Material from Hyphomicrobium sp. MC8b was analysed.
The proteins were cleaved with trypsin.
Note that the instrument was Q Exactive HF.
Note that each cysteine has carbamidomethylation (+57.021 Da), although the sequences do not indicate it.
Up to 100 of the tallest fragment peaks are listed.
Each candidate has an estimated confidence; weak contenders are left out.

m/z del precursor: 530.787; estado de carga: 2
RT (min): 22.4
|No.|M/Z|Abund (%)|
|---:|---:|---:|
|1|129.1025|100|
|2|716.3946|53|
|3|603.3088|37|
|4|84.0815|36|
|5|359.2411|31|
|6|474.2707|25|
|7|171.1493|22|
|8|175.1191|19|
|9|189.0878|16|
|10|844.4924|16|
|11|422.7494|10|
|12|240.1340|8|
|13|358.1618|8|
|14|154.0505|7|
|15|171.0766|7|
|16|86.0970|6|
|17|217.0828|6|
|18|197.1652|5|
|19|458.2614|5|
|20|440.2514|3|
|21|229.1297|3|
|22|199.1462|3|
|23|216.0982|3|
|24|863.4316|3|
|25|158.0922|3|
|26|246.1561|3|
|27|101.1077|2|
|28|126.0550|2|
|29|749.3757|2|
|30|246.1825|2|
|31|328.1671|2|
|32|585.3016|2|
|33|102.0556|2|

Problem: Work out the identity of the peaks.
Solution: 175.1191 [y(1)], 246.1561 [y(2)], 359.2411 [y(3)], 474.2707 [y(4)], 603.3088 [y(5)], 716.3946 [y(6)], 844.4924 [y(7)], 422.7494 [y(7)^2], 217.0828 [b(2)], 458.2614 [b(4)], 158.0922 [y(1)-17], 229.1297 [y(2)-17], 585.3016 [y(5)-18], 440.2514 [b(4)-18], 189.0878 [a(2)], 358.1618 [internal-LED], 84.0815 [imm K-17], 86.0970 [imm L/I], 101.1077 [imm K], 102.0556 [imm E]

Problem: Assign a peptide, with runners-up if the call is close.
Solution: SEKLEDIAR
Probability: 99%

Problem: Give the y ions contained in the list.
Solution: y1, y2, y3, y4, y5, y6 and y7.